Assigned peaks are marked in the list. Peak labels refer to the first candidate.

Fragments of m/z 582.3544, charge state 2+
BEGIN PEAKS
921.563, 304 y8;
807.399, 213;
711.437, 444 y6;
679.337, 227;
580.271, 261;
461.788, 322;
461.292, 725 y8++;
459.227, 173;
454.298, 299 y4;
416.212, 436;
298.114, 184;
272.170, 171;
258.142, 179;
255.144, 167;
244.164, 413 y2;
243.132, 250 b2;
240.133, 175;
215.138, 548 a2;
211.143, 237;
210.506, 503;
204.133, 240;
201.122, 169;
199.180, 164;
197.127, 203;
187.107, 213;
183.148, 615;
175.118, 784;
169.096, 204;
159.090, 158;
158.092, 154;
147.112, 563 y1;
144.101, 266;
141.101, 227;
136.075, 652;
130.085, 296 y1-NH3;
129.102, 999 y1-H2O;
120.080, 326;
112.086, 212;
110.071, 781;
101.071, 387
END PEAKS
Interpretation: LEPIEKPLPK
Match probability: 98%
PTMs: none
Precursor error: -1.6 ppm
Bonds covered: 5 of 9
Order taken from the database: L1-E2, P3-I4, E5-K6, P7-L8

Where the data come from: Digestion was done with trypsin. Recorded on Q Exactive HF-X.